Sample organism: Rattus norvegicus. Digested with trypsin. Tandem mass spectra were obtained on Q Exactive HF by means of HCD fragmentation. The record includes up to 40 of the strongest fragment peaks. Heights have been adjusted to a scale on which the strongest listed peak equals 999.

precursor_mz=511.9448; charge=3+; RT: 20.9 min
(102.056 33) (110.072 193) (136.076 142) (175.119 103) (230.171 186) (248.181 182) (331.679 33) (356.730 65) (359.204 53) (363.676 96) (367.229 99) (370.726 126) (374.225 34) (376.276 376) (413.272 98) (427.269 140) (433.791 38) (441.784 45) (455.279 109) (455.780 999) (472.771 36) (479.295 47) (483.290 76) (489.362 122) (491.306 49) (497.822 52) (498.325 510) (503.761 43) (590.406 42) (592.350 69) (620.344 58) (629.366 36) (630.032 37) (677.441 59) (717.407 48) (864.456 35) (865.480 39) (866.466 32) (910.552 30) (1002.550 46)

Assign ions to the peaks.
- 110.072: H immonium
- 230.171: tag ion
- 363.676: b4^2
- 367.229: b1
- 376.276: y1
- 489.362: y2
- 590.406: y3
- 677.441: y4

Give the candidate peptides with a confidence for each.
(+229.16)-HPM(+15.99)DMSTIK(+229.16)
Confidence: 0.95
Next best: nothing close

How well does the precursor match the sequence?
+1.9 ppm, based on a calculated m/z of 511.9438.